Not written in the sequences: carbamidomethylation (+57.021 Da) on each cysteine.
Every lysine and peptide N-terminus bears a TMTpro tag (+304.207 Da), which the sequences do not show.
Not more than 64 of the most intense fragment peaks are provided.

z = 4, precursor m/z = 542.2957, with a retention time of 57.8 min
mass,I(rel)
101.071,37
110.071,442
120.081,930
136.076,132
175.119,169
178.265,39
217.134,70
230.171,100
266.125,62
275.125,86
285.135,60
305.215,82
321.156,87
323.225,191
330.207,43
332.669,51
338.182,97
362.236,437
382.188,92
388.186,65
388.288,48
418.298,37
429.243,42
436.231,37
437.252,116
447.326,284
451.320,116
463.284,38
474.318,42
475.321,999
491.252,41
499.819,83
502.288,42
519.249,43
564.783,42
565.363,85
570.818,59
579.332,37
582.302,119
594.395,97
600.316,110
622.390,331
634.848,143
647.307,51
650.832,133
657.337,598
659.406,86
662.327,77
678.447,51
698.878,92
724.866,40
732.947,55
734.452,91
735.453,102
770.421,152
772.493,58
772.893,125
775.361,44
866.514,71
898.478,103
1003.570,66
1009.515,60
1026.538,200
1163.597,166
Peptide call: GLFPFHHQQIGYVYR
Confidence in the match: 99%
Monoisotopic mass: 2165.1495 Da | Bonds covered: 13 of 14 | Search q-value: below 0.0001 | From protein: Histidine-rich glycoprotein (Hrg, Q9ESB3) | Position in protein: 446-460 | Protein's organism: Mus musculus | Neutral mass: 2165.154 Da | Order taken from the database: P4-F5
Ion assignments: Q immonium (101.071) | H immonium (110.071) | F immonium (120.081) | Y immonium (136.076) | y1 (175.119) | int HQ (266.125) | int HH (275.125) | int FH (285.135) | whole tag (305.215) | y2-NH3 (321.156) | y2 (338.182) | b1 (362.236) | int PFH (382.188) | y3 (437.252) | a2 (447.326) | b2 (475.321) | b6²⁺ (502.288) | int PFHH (519.249) | b7²⁺ (570.818) | y9²⁺ (582.302) | a3 (594.395) | y4 (600.316) | b3 (622.390) | b8²⁺ (634.848) | int PFHHQ (647.307) | y10²⁺ (650.832) | y5 (657.337) | b9²⁺ (698.878) | y6 (770.421) | y12²⁺ (772.893) | int PFHHQQ (775.361) | b5 (866.514) | y7 (898.478) | b6 (1003.570) | y8-NH3 (1009.515) | y8 (1026.538) | y9 (1163.597)

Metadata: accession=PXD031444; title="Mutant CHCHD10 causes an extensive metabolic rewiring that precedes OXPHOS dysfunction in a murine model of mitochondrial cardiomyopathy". Material from Mus musculus was analysed. Sample details: material: heart. Peptides were generated by digestion with trypsin. Tandem mass spectra were obtained on Orbitrap Fusion Lumos by means of HCD fragmentation.